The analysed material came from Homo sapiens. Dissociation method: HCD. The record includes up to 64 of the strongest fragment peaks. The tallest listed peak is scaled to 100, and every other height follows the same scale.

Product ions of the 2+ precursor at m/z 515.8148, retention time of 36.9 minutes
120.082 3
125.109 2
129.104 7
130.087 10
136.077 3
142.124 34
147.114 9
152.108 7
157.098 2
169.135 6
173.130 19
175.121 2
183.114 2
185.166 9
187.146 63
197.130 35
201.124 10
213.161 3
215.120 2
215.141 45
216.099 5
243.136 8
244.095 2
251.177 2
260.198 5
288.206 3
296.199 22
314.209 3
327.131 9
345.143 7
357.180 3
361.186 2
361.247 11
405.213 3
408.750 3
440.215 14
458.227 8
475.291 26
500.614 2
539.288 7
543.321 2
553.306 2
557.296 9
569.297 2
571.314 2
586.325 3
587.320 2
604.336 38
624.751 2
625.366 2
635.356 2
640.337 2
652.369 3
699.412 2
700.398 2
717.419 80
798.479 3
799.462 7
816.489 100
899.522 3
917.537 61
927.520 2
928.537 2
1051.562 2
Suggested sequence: ITVLENTIK (high)
PTMs: none | Formula: C46H83N11O15 | Calculated monoisotopic mass: 1029.6070 Da | Mass error: +7.8 ppm | Intensity explained: 83% | Protein: Coiled-coil domain-containing protein 92 (CCDC92, Q53HC0) | Protein positions: 116-124 | Protein's organism: Homo sapiens
What each peak is: 147.11 -> y1, 260.20 -> y2, 361.25 -> y3, 475.29 -> y4, 604.34 -> y5, 717.42 -> y6, 816.49 -> y7, 408.75 -> y7 2+, 917.54 -> y8, 215.14 -> b2, 314.21 -> b3, 129.10 -> y1-H2O, 130.09 -> y1-NH3, 586.33 -> y5-H2O, 699.41 -> y6-H2O, 700.40 -> y6-NH3, 798.48 -> y7-H2O, 799.46 -> y7-NH3, 899.52 -> y8-H2O, 197.13 -> b2-H2O, 296.20 -> b3-H2O, 652.37 -> b6-H2O, 187.15 -> a2, 173.13 -> int TV-CO, 183.11 -> int TV-H2O, 185.17 -> int VL-CO, 201.12 -> int TV, 213.16 -> int VL, 216.10 -> int NT, 243.14 -> int LE, 244.10 -> int EN, 327.13 -> int ENT-H2O, 345.14 -> int ENT, 357.18 -> int LEN, 458.23 -> int LENT